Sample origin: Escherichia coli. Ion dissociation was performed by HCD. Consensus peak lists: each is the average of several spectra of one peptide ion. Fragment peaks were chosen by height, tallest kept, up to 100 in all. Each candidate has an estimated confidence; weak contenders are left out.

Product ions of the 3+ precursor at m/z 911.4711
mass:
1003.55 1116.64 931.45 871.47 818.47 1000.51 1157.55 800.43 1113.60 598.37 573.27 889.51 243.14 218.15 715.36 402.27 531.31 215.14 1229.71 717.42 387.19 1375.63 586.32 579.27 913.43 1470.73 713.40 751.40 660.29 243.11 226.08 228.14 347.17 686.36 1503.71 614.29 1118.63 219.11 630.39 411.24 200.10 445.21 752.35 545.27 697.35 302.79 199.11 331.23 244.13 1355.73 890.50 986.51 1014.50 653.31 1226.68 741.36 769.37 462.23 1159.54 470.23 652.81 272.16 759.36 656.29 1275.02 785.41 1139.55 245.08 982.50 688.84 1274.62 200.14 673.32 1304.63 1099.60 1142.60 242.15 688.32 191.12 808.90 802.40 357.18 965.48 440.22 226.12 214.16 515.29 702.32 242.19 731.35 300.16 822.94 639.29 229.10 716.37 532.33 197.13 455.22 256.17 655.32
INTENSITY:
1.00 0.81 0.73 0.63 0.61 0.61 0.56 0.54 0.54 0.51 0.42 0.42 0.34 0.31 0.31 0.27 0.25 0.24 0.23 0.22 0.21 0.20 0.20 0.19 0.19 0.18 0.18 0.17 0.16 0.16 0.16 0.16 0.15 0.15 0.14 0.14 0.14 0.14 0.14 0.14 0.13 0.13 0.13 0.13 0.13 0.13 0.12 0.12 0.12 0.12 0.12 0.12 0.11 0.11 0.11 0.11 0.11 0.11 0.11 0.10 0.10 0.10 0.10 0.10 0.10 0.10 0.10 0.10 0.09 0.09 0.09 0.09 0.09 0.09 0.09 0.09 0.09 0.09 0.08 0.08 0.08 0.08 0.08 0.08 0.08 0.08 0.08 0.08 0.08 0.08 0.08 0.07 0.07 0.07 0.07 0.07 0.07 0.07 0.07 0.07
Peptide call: TAVDKAESEPEFAQLINATSVEAIAK
Probability: 0.99
Could also be: none found
Modifications: none
Elemental formula: C119H194N30O43
Matched intensity: 59%
From protein: dTDP-4-dehydrorhamnose reductase (rfbD, P37760)
Residues: 65-90
Stretches of unproven order: T1-V3, P10-E11, A25-K26
Fragment matches: 218.15 = y2, 331.23 = y3, 402.27 = y4, 531.31 = y5, 630.39 = y6, 717.42 = y7, 818.47 = y8, 889.51 = y9, 1003.55 = y10, 1116.64 = y11, 1229.71 = y12, 272.16 = b3, 387.19 = b4, 515.29 = b5, 586.32 = b6, 715.36 = b7, 802.40 = b8, 931.45 = b9, 1157.55 = b11, 579.27 = b11++, 1304.63 = b12, 652.81 = b12++, 1375.63 = b13, 688.32 = b13++, 1503.71 = b14, 752.35 = b14++, 808.90 = b15++, 200.14 = y2-H2O, 986.51 = y10-NH3, 1099.60 = y11-NH3, 1000.51 = y19-H2O++, 697.35 = b7-H2O, 913.43 = b9-H2O, 1139.55 = b11-H2O, 191.12 = internal FA-CO, 200.10 = internal AQ, 214.16 = internal QL-CO, 219.11 = internal FA, 228.14 = internal IN, 242.15 = internal QL, 244.13 = internal DK, 256.17 = internal AIA, 300.16 = internal VEA, 347.17 = internal FAQ, 445.21 = internal PEFA, 573.27 = internal PEFAQ, 686.36 = internal PEFAQL, 532.33 = y5 isotope, 653.31 = b12++ isotope, 716.37 = b7 isotope